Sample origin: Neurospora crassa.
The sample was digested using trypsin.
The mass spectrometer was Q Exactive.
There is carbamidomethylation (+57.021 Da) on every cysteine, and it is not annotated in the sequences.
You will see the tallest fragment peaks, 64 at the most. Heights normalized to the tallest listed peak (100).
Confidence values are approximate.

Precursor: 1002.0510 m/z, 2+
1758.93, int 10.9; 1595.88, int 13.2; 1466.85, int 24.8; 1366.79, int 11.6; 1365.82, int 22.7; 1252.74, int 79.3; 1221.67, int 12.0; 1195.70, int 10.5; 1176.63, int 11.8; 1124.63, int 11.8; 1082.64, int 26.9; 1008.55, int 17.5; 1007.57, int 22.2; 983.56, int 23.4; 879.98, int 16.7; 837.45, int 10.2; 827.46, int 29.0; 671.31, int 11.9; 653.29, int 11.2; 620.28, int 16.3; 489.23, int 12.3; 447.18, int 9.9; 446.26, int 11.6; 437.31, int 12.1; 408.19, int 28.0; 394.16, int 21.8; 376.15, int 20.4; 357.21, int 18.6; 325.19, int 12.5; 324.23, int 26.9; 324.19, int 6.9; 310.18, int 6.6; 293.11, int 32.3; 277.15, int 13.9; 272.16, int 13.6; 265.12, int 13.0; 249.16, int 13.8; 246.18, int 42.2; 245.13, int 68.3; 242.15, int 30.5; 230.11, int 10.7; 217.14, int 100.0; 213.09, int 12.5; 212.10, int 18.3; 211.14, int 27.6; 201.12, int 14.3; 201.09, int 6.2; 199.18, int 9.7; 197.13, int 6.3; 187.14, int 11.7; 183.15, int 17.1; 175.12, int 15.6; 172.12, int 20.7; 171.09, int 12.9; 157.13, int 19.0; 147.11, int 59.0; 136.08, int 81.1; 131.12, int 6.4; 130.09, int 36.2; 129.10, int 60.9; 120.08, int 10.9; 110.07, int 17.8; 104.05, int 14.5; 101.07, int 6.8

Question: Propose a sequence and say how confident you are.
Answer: MLYETIGIVRPGNIAEVK
Confidence in the match: 0.99

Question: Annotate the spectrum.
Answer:
217.14 a2+
136.08 imm Y
1252.74 y12+
245.13 b2+
129.10 y1-H2O+
147.11 y1+
246.18 y2+
130.09 y1-NH3+
293.11 int(YE)
827.46 y8+
408.19 b3+
1082.64 y10+
1466.85 y14+
983.56 y9+
1365.82 y13+
394.16 int(YET)
376.15 int(YET-H2O)
357.21 y3-H2O+
879.98 y16++
620.28 b5-H2O+
104.05 imm M
277.15 int(LY)
249.16 int(LY-CO)
272.16 int(TIG)
265.12 int(YE-CO)
1176.63 b10+
446.26 y4+
1195.70 y11+
201.09 int(AE)

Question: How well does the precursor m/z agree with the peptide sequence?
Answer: The error is -2.3 ppm, given a calculated m/z of 1002.0533.

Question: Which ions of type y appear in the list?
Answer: y1, y2, y4, y8, y9, y10, y11, y12, y13, y14 and y16.

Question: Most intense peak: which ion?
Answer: The ion at m/z 217.14 is a2+, corresponding to the first 2 residues (ML), charge 1+, minus CO.

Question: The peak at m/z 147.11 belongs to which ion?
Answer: The signal at m/z 147.11 is annotated y1+: the last residue (K), charge 1+.